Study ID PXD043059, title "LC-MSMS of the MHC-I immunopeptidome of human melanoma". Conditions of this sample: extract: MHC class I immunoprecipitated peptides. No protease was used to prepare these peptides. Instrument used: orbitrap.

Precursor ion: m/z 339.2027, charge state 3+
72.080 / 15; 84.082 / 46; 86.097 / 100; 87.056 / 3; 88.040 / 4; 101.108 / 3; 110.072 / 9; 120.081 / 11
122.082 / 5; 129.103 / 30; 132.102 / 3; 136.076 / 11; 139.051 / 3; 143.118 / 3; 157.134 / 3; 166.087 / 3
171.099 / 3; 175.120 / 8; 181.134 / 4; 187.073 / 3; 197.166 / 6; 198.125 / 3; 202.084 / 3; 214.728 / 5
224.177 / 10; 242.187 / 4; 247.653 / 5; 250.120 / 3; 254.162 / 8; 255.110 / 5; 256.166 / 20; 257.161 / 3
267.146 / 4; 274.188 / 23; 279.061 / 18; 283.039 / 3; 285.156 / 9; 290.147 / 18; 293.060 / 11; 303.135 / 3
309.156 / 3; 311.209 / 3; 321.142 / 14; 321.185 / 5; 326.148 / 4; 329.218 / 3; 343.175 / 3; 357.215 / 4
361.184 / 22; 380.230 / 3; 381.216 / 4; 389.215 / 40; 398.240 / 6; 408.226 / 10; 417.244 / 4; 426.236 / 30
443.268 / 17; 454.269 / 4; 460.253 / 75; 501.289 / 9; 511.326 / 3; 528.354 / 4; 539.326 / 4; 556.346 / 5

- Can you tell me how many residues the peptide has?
  The peptide has 9 residues.

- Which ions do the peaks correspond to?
  274.188,y2
389.215,y3
460.253,y4
242.187,b2
329.218,b3
556.346,b5
257.161,y2-17
224.177,b2-18
311.209,b3-18
426.236,b4-17
539.326,b5-17
101.108,a1
528.354,a5
187.073,AD internal
202.084,SN internal
343.175,ADR internal
72.080,Imm-V
84.082,Imm-K-17
86.097,Imm-L/I
87.056,Imm-N
88.040,Imm-D

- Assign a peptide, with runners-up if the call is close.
  KLSNIADRV 0.99